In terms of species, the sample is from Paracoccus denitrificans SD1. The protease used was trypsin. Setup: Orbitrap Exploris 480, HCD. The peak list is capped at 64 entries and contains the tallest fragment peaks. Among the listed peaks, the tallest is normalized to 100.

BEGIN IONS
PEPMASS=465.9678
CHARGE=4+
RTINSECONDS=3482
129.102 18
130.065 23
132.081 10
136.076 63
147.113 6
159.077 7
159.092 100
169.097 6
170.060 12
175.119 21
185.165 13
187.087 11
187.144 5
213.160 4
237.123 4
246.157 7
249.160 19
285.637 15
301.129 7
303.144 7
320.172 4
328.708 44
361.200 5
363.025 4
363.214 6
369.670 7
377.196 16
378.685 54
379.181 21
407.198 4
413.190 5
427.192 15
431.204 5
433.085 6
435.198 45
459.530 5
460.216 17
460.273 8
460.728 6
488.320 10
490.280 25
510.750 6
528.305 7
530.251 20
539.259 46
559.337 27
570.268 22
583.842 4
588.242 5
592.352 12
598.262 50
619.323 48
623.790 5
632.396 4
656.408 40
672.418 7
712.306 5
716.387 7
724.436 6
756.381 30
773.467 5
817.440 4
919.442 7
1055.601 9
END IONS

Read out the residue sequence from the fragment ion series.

With a charge of 4+, the precursor at m/z 465.9678 amounts to 1859.842 Da as a neutral molecule.

y series, C-terminal residue first, counted from water plus a proton (19.018):
y1 175.119: +156.101 = R
y2 246.157: +71.038 = A
y3 377.196: +131.039 = M
y4 490.280: +113.084 = L/I
y5 619.323: +129.043 = E
y6 756.381: +137.058 = H
y7 919.442: +163.061 = Y
From the final y ion to the whole peptide (MH+): 941.41 = a gap of unknown composition

b series, N-terminal residue first, counted from a proton (1.007):
b2 320.172: +319.165 = maybe R + Y; order not shown
b3 435.198: +115.026 = D
b4 598.262: +163.064 = Y

Given the precursor mass, the b ion at 598.262 and the y ion at 919.442 break bonds that are 344.15 apart: a gap of unknown composition

Reading, N- to C-terminus: <gap 319.165>DY<gap 344.15>YHELMAR (unresolved stretches are given as masses). Leu and Ile weigh the same, so both are written L.

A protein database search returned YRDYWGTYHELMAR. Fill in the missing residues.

YR accounts for the 319.165 gap (calc. 319.164).
WGT accounts for the 344.15 gap (calc. 344.148).
Its calculated mass is 1859.841 Da, and the precursor gives 1859.842.

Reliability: 99%
What each peak is:
136.08: imm. Y
159.08: internal GT
159.09: imm. W
175.12: y1+
246.16: y2+
301.13: internal YH
303.14: b2-NH3+
320.17: b2+
377.20: y3+
435.20: b3+
490.28: y4+
510.75: y8++
530.25: y9-H2O++
539.26: y9++
570.27: a4+
598.26: b4+
619.32: y5+
623.79: y10-NH3++
756.38: y6+
919.44: y7+